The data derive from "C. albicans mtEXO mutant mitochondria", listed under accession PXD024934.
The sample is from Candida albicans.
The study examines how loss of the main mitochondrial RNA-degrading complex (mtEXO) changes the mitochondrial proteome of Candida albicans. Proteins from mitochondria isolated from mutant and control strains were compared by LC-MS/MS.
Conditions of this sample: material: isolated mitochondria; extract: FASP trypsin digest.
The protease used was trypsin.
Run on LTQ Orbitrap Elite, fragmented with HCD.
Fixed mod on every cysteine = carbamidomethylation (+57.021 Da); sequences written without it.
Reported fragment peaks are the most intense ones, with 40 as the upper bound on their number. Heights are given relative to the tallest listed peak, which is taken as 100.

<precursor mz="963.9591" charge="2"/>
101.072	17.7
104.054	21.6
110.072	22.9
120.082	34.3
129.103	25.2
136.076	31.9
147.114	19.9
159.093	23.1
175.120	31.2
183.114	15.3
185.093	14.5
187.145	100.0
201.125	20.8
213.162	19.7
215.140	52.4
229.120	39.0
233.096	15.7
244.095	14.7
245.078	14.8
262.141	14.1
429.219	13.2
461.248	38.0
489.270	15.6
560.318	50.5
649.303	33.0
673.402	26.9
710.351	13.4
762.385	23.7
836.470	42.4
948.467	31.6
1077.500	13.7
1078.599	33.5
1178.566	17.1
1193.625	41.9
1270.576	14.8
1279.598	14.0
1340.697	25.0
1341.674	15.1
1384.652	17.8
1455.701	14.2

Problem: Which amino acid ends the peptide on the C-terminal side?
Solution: Residue: arginine (R).

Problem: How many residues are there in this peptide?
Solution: Peptide length = 16 residues.

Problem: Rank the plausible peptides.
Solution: LDENDFDLEYIVANTR, very high, 99%

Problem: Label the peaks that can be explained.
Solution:
y(1) 175.120
y(4) 461.248
y(5) 560.318
y(6) 673.402
y(7) 836.470
y(9) 1078.599
y(10) 1193.625
y(11) 1340.697
b(2) 229.120
a(2) 201.125
internal IV 213.162
internal EN 244.095
internal DE 245.078
F immonium 120.082
Y immonium 136.076

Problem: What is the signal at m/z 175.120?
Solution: That's y(1) at m/z 175.120, in other words the last residue (R), charge 1+.

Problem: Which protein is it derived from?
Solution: AAA+ ATPase domain-containing protein (CAALFM_CR03640CA, Q5A026), residues 284 to 299.

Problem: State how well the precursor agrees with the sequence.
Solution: Expected m/z 963.9576; deviation +1.5 ppm.

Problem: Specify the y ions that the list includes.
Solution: y1, y4, y5, y6, y7, y9, y10 and y11.